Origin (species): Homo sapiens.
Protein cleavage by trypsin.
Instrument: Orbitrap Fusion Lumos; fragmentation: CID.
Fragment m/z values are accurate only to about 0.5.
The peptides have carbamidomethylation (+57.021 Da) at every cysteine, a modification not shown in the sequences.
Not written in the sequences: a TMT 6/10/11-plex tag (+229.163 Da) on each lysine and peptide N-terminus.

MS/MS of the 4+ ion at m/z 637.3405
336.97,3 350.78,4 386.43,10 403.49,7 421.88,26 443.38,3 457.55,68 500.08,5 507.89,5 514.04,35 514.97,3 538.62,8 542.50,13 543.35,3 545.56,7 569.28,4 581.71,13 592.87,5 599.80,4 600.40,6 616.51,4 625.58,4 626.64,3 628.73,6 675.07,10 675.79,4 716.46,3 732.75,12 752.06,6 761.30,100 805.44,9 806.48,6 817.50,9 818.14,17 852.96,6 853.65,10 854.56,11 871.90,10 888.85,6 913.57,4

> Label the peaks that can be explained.
805.44: y7, 675.07: y10^2 +GKE, 732.75: y11^2 +D, 761.30: y12^2 +G, 817.50: y13^2 +L, 852.96: y14^2 +A, 350.78: b4^2, 386.43: b5^2 +A, 421.88: b6^2 +A, 913.57: b7 +A, 457.55: b7^2, 514.04: b8^2 +L, 542.50: b9^2 +G, 599.80: b10^2 +D, 871.90: b13^2 +GKE, 581.71: b13^3, 806.48: y7 M+1

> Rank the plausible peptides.
HEGFAAALGDGKEPEGIFSR
Reliability: 0.99

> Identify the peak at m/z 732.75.
That's y11^2 at m/z 732.75, in other words the last 11 residues (DGKEPEGIFSR), charge 2+.

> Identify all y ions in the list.
y7, y10, y11, y12, y13 and y14.

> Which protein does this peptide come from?
Large ribosomal subunit protein bL20m (MRPL20, Q9BYC9), residues 125 to 144.